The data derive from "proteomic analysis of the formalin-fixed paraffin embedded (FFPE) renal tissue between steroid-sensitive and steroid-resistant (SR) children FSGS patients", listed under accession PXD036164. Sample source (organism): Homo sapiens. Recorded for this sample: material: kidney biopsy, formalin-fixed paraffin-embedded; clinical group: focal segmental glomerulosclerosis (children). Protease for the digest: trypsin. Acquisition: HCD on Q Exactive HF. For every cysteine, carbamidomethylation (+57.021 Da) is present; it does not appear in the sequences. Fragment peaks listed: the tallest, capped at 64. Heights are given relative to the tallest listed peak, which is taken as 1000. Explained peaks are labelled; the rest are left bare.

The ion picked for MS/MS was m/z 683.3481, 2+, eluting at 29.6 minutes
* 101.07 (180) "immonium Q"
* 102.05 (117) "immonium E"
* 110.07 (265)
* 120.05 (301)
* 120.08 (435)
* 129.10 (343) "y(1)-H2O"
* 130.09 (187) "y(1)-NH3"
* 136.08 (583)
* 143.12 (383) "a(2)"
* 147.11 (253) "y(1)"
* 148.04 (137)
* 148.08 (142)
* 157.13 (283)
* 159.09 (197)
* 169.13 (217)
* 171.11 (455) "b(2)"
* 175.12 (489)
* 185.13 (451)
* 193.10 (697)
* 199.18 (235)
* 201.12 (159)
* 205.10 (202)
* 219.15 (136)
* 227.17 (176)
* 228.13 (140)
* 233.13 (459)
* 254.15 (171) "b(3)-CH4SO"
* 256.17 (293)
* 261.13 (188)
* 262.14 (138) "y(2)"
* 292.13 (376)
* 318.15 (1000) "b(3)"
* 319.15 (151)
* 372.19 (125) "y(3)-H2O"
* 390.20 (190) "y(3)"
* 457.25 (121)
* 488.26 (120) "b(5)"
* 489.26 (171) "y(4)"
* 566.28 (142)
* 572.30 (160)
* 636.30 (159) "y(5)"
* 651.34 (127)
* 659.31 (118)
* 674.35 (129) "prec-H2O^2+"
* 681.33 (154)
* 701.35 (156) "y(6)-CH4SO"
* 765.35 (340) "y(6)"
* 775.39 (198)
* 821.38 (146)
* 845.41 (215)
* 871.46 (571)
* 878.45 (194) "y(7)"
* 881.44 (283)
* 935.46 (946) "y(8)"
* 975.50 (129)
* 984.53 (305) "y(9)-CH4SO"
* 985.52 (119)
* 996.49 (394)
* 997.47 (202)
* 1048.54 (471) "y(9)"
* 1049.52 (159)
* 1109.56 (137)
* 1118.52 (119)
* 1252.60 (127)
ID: GLM(ox)IGIEM(ox)VQDK [0.99]
Modified residues: oxidation on M3 and oxidation on M8
Chemical formula: C57H100N14O20S2
Calculated monoisotopic mass: 1364.6680 Da
Mass error: +10.0 ppm
Matched intensity: 39%
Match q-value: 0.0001
Measured neutral mass: 1364.682 Da
Residues whose order the peaks leave open: G1-L2